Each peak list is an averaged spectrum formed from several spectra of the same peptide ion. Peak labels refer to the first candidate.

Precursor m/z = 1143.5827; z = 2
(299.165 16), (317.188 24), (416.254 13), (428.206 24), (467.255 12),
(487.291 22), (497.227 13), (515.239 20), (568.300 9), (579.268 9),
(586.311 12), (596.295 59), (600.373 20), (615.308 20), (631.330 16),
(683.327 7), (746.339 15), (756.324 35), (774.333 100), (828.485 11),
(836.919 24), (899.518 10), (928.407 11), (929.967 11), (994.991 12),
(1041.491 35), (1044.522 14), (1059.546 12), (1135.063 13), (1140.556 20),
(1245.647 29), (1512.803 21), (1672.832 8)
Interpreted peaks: y3 +AAR 317.188, y4 +V 416.254, y5 +A 487.291, y6 +L 600.373, y8 +DI 828.485, y9 +A 899.518, y10 +C[Carbamidomethyl] 1059.546, y12 +VS 1245.647, y15 +PGI 1512.803, y16 +C[Carbamidomethyl] 1672.832, y16 2+ 836.919, y18 2+ +SV 929.967, b3 +AQV 299.165, b4 +E 428.206, b5 +S 515.239, b7 +VC[Carbamidomethyl] 774.333, b9 +PG 928.407, b10 +I 1041.491, b11 +V 1140.556, b5-H2O 497.227, b6-H2O 596.295, b7-H2O 756.324, a7 746.339, precursor-NH3 2+ 1135.063
Peptide call: AQVESVC[Carbamidomethyl]PGIVSC[Carbamidomethyl]ADILAVAAR (firm)
Monoisotopic mass: 2285.1508 Da
Bonds covered: 15 of 21
Protein match: Peroxidase 66 (PER66, A5H454)
Location: 112-133
Protein's organism: Zea mays
Order taken from the database: A1-V3, P8-G9, D15-I16, A20-R22

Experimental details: The specimen is from Zea mays. Method used for fragmentation: CID.